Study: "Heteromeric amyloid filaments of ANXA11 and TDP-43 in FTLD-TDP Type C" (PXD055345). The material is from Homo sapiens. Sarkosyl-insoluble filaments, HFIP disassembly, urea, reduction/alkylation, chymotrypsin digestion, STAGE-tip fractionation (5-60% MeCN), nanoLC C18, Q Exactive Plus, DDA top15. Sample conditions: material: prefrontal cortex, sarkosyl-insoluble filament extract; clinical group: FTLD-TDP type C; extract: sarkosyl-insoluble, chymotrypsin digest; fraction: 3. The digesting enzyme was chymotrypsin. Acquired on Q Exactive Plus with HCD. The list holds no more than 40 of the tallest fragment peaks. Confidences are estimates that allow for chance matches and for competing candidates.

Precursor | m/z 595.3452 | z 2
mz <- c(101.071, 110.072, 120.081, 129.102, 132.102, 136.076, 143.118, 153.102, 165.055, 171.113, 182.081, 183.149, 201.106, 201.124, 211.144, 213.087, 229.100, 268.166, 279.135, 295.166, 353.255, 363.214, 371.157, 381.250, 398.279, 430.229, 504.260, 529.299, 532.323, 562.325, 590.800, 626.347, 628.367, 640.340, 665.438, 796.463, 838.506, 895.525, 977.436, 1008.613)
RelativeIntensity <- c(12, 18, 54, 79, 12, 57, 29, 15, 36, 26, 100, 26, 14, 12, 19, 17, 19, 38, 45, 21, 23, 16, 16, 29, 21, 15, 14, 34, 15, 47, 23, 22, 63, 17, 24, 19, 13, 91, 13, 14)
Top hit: TEKAVVPLGLY, 99%
Modified residues: none | Theoretical neutral mass: 1188.6754 Da | Mass error: +0.4 ppm | Intensity explained: 57% | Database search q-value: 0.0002 | Precursor neutral mass: 1188.676 Da | Order taken from the database: T1-A4
Labelled peaks:
  182.081 y1
  295.166 y2
  562.325 y5
  430.229 b4
  529.299 b5
  628.367 b6
  363.214 b7++
  838.506 b8
  895.525 b9
  1008.613 b10
  213.087 b2-H2O
  143.118 internal AV-CO
  171.113 internal AV
  183.149 internal PL-CO
  211.144 internal PL
  268.166 internal PLG
  381.250 internal PLGL
  398.279 internal KAVV
  136.076 immonium Y